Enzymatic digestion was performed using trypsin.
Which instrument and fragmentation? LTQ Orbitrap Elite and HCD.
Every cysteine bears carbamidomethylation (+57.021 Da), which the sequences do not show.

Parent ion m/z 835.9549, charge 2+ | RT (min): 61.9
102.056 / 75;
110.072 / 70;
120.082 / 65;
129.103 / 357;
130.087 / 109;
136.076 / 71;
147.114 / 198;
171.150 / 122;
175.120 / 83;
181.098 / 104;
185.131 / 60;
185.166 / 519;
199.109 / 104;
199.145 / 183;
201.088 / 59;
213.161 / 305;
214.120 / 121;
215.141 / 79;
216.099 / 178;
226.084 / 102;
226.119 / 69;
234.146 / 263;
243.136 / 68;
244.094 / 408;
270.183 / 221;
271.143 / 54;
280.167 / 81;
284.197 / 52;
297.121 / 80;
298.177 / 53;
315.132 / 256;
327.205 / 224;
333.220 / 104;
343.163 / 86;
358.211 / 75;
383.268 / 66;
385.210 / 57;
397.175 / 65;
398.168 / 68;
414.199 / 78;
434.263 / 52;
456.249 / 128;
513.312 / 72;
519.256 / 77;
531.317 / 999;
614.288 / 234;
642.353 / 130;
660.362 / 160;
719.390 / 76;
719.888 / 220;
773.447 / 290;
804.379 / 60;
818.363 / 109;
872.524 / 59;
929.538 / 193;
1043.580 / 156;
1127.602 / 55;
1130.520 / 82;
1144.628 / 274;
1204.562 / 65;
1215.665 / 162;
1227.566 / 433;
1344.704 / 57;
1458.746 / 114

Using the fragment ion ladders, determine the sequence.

The precursor's neutral mass is 1669.895 Da, given m/z 835.9549 and charge 2+.

y series, read from the C-terminus, beginning at water plus a proton (19.018):
y1 147.114: +128.096 = K
y2 234.146: +87.032 = S
y4 434.263: +200.117 = possibly L/I + S, or T + V (order not shown)
y5 531.317: +97.054 = P
y6 660.362: +129.045 = E
y7 773.447: +113.085 = L/I
y 929.538: +156.091 = possibly R, or G + V (order not shown)
y 1043.580: +114.042 = N
y 1144.628: +101.048 = T
y 1215.665: +71.037 = A
y 1344.704: +129.039 = E
y 1458.746: +114.042 = N
Gap from the last y ion to MH+: 212.16 = possibly L/I + V (order not shown)

The b series goes from the N-terminus, and its starting value is a proton (1.007):
b2 213.161: +212.154 = possibly L/I + V (order not shown)
b3 327.205: +114.044 = N
b4 456.249: +129.044 = E

Putting the steps together: <212.154>NEATN<156.091>LEP<200.117>SK. This is not a full sequence. Mass does not tell L from I, so L stands for either.

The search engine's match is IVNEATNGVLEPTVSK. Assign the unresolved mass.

212.154: IV, 212.152 by calculation
156.091: GV, 156.090 by calculation
200.117: TV, 200.116 by calculation
Total: 1669.889 Da calculated, 1669.895 Da from the precursor.

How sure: confident
Peak labels: y1+ (147.114), y2+ (234.146), y4+ (434.263), y5+ (531.317), y6+ (660.362), y7+ (773.447), y9+ (929.538), y10+ (1043.580), y11+ (1144.628), y12+ (1215.665), y13+ (1344.704), y14+ (1458.746), b2+ (213.161), b3+ (327.205), b4+ (456.249), y1-H2O+ (129.103), y1-NH3+ (130.087), y5-H2O+ (513.312), y6-H2O+ (642.353), y11-NH3+ (1127.602), a2+ (185.166), internal PT-H2O (181.098), internal PT (199.109), internal EA (201.088), internal VN (214.120), internal LE-CO (215.141), internal TN (216.099), internal NE-H2O (226.084), internal LE (243.136), internal NE (244.094), internal GVL (270.183), internal NGV (271.143), internal PTV-H2O (280.167), internal NEA-H2O (297.121), internal PTV (298.177), internal NEA (315.132), internal VNE (343.163), internal PTVS (385.210), internal VNEA (414.199), imm(E) (102.056)